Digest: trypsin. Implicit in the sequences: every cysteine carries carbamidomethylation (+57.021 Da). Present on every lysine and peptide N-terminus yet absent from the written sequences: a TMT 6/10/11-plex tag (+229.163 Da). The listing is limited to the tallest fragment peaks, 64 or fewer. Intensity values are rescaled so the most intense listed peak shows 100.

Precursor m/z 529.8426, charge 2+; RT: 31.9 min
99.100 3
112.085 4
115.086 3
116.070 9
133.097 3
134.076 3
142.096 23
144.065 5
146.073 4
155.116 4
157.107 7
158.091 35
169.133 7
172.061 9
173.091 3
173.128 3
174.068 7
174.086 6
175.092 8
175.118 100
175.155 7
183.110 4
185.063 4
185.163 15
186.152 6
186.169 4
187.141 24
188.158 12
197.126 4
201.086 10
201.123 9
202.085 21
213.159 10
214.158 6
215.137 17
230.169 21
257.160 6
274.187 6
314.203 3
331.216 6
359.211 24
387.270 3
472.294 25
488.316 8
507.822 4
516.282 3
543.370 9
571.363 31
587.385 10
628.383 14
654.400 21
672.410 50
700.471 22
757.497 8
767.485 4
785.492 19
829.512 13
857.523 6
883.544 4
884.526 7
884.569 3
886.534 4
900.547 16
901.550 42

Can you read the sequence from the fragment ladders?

The neutral mass of the precursor (m/z 529.8426, 2+) is 1057.671 Da.

y ladder as read from the C-terminus, with water plus a proton (19.018) as the base:
y1 175.118: +156.100 = R
y2 274.187: +99.069 = V
y3 387.270: +113.083 = L/I
y4 488.316: +101.046 = T
y5 587.385: +99.069 = V
y6 700.471: +113.086 = L/I
Last y ion to MH+: 358.21 = E with the terminal +229.16

Here is the b series, read from the N-terminus and starting from a proton (1.007):
b1 359.211: +358.204 = E with the terminal +229.16
b2 472.294: +113.083 = L/I
b3 571.363: +99.069 = V
b4 672.410: +101.047 = T
b5 785.492: +113.082 = L/I
b6 884.569: +99.077 = V
Remaining mass between the last b ion and MH+ - H2O: 156.10 = R

The peptide EIVTIVR is the match, with a theoretical mass of 1057.670 Da. The masses do not tell L from I, so that choice is not read from the ladders.

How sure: 0.98
Assigned peaks:
175.12  y1
672.41  b4
158.09  y1-17
571.36  b3
472.29  b2
187.14  int TI-28
359.21  b1
700.47  y6
654.40  b4-18
230.17  cleaved tag
785.49  b5
215.14  int TI
185.16  int IV-28
587.39  y5
213.16  int IV
543.37  a3
201.12  int VT
488.32  y4
757.50  a5
157.11  y1-18
331.22  a1
274.19  y2
257.16  y2-17
112.09  imm(R-17)
186.17  int IV-28 isotope
767.49  b5-18
183.11  int VT-18
197.13  int TI-18
314.20  int IVT
173.13  int VT-28
387.27  y3
884.57  b6